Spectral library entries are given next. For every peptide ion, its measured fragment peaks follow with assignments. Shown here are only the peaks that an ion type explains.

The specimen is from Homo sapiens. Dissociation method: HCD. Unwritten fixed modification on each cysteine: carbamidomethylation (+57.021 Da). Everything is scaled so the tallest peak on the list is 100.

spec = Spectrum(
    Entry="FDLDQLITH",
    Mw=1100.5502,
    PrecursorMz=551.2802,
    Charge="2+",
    ms2={110.071: (15, "immonium H"), 120.081: (100, "immonium F"), 156.076: (41, "y1+"), 199.180: (7, "int LI-CO"), 201.123: (10, "int DL-CO"), 215.138: (2, "int IT"), 227.175: (3, "int LI"), 229.118: (4, "int DL"), 235.107: (35, "a2+"), 239.113: (22, "y2-H2O+"), 242.149: (2, "y4++"), 244.091: (11, "int DQ"), 257.124: (54, "y2+"), 263.102: (41, "b2+"), 355.234: (2, "int QLI"), 357.176: (24, "int LDQ"), 370.206: (18, "y3+"), 376.190: (2, "b3+"), 470.259: (12, "int LDQL"), 483.290: (10, "y4+"), 491.210: (2, "b4+"), 593.339: (3, "y5-H2O+"), 594.323: (17, "y5-NH3+"), 611.347: (8, "y5+"), 726.377: (19, "y6+"), 821.450: (2, "y7-H2O+"), 839.465: (14, "y7+"), 954.489: (7, "y8+")}
)
Confidence: 0.99

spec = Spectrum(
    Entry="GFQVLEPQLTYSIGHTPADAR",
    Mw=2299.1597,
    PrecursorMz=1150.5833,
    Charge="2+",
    ms2={158.091: (5, "y1-NH3+"), 175.118: (19, "y1+"), 177.101: (6, "a2+"), 205.096: (8, "b2+"), 226.118: (6, "int PQ"), 228.133: (8, "int QV"), 243.133: (6, "int LE"), 246.155: (67, "y2+"), 276.132: (10, "int FQ"), 333.153: (57, "b3+"), 361.182: (5, "y3+"), 432.221: (29, "b4+"), 529.270: (50, "y5+"), 545.304: (19, "b5+"), 630.316: (20, "y6+"), 646.351: (6, "a6+"), 674.345: (8, "b6+"), 767.378: (19, "y7+"), 804.903: (5, "y15-H2O++"), 813.913: (42, "y15++"), 824.398: (35, "y8+"), 934.980: (5, "b17++"), 937.481: (7, "y9+"), 1024.510: (22, "y10+"), 1142.073: (7, "p-NH3++"), 1187.566: (16, "y11+"), 1288.629: (19, "y12+"), 1609.793: (8, "y15-NH3+"), 1626.813: (100, "y15+"), 1755.864: (9, "y16+")}
)
Confidence: 0.99